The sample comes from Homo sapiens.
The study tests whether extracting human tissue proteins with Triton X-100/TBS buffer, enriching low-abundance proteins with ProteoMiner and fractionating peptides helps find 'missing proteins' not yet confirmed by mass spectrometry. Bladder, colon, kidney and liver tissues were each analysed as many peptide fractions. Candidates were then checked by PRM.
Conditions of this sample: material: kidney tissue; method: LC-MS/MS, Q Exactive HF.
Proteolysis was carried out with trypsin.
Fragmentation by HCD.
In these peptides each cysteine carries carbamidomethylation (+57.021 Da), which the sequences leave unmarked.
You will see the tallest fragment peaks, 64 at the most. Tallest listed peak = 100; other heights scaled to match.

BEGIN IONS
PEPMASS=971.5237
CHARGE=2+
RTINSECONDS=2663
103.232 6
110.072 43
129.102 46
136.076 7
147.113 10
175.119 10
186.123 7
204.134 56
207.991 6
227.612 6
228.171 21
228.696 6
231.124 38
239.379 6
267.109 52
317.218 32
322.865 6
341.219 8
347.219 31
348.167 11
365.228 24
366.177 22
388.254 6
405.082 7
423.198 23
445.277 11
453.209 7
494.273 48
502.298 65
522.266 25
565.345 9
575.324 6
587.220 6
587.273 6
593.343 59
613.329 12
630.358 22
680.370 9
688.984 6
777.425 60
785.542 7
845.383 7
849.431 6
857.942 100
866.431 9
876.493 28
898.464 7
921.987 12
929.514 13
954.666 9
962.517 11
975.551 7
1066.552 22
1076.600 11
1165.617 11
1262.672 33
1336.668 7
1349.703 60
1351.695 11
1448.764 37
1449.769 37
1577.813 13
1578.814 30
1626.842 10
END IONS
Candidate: VKHEVSGETVVFQGGALGK (confidence 99%)
Mods: none
Molecular formula: C86H140N24O27
Mass error: +0.4 ppm
Taxon: Homo sapiens
Ion assignments:
y17++ 857.942
y6 502.298
y14 1349.703
y8 777.425
b5 593.343
y2 204.134
internal-HE 267.109
b4 494.273
y1-H2O 129.102
immonium H 110.072
y15 isotope 1449.769
y15 1448.764
y13 1262.672
y3 317.218
b3-H2O 347.219
y9 876.493
b3 365.228
internal-HEV 366.177
y7 630.358
b10 1066.552
b2 228.171
y16 1577.813
y7-NH3 613.329
y18++ 921.987
y11 1076.600
parent-H2O++ 962.517
y5 445.277
internal-HEV-H2O 348.167
b11 1165.617
y1 147.113
b8 866.431
a5 565.345
b6 680.370
y10 975.551
internal-HEVS 453.209
y2-H2O 186.123
b18++ 898.464
b5-H2O 575.324
y17-NH3++ 849.431
y4 388.254